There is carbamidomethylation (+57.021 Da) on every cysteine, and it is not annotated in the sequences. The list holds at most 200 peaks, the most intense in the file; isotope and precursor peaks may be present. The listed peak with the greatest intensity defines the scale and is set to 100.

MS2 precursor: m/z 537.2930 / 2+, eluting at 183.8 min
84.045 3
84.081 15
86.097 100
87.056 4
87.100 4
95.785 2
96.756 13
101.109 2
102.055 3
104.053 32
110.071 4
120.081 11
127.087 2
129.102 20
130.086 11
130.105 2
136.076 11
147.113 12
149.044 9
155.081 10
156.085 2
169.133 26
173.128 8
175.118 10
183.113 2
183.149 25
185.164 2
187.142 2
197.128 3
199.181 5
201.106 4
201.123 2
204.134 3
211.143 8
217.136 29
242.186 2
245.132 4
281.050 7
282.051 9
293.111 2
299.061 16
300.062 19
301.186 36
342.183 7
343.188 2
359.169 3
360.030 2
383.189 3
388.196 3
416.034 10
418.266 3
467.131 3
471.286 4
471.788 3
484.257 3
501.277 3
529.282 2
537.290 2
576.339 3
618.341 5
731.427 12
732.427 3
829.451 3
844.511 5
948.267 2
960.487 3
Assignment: IMGPNFIPGK - very likely
Modifications: none
Bonds covered: 5 of 9
Fragment assignments:
ion	m/z
immonium K-NH3	84.08
immonium L/I	86.10
immonium N	87.06
immonium L/I isotope	87.10
immonium M	104.05
immonium F	120.08
internal GP-CO	127.09
y1-H2O+	129.10
y1-NH3+	130.09
y1-H2O+ isotope	130.11
y1+	147.11
internal GP	155.08
internal GP isotope	156.09
internal IP-CO	183.15
y2+	204.13
internal IP	211.14
a2+	217.14
b2+	245.13
y3+	301.19
internal PNF	359.17
precursor++	537.29
y8+	829.45
y9+	960.49

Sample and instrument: Material from Trichoplax sp. H2 was analysed. Digestion of the proteins employed trypsin. Instrument = Q Exactive; fragmentation = HCD.